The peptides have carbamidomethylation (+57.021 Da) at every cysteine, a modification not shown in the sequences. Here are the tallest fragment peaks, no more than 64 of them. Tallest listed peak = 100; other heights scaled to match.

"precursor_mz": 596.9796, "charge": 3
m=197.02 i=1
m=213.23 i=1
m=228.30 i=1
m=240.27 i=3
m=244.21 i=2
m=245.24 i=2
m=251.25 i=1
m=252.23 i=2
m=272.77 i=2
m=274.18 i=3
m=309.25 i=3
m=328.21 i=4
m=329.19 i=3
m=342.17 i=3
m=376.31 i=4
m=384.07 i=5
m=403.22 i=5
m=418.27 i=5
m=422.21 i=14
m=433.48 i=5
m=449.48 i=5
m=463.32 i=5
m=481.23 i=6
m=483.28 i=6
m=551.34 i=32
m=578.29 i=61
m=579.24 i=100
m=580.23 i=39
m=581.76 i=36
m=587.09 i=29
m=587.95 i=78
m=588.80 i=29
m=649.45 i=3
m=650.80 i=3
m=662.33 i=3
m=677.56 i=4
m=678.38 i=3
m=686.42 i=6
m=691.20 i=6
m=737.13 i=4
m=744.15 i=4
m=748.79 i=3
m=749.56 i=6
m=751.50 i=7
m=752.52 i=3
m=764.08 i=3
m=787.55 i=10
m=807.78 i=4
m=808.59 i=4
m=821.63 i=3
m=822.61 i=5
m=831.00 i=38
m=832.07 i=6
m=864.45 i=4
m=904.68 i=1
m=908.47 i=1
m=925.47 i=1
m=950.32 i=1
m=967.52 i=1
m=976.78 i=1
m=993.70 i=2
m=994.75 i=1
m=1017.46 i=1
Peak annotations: 831.00 y14++, 787.55 y13++, 751.50 y6, 686.42 y11++, 418.27 b4, 403.22 y3, 864.45 y7, 376.31 y6++, 752.52 y6 13C, 993.70 y8, 925.47 b8, 994.75 y8 13C
ID: KSSDQHLELGYKVER (90%)
Mods: none; Theoretical neutral mass: 1787.9166 Da; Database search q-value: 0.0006; Observed mass: 1787.917 Da; Residues the ladder does not order: S3-D4, Q5-L7, G10-K12, V13-R15

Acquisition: Organism(s): Arabidopsis thaliana. Peptides were generated by digestion with trypsin. For these measurements the instrument was LTQ Orbitrap Velos. Fragments were measured at unit resolution, so match them within 0.5 m/z.